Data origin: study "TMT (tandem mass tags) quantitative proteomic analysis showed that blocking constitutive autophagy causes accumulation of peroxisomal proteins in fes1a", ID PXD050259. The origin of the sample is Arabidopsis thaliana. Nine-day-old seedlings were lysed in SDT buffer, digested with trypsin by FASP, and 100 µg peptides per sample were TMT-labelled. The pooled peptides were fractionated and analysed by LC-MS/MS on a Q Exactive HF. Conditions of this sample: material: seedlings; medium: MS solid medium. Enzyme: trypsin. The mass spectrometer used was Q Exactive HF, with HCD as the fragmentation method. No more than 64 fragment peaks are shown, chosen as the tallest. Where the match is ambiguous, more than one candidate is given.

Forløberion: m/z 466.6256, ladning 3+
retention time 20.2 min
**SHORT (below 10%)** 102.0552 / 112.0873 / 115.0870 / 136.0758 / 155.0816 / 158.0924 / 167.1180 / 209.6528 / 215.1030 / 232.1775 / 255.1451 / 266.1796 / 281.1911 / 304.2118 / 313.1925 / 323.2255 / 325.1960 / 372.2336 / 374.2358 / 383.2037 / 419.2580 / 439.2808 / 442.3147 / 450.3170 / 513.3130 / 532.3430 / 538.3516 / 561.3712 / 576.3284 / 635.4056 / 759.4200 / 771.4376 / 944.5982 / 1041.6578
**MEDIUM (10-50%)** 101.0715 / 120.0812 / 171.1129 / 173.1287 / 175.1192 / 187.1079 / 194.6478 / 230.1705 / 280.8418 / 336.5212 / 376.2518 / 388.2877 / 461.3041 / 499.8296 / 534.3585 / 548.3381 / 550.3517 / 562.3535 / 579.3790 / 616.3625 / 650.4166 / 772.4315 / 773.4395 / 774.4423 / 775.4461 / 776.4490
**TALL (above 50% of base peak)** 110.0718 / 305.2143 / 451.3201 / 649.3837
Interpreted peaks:
451.3201: y1 +K(+304.21)
562.3535: b3 +(+304.21)-SAV
649.3837: b4 +S
759.4200: b5-H2O
534.3585: a3
101.0715: immonium Q
305.2143: whole tag
Top candidate: (+304.21)-SAVSQVAK(+304.21)
Confidence: very likely, 90%
Modified residues: a TMTpro tag on the N-terminus and a TMTpro tag on K8
Chemical formula: C49[13C]14H110N12[15N]4O18
Theoretical neutral mass: 1396.8535 Da
Error: +1.0 ppm
Intensity explained: 27%
Bonds covered: 3 of 7
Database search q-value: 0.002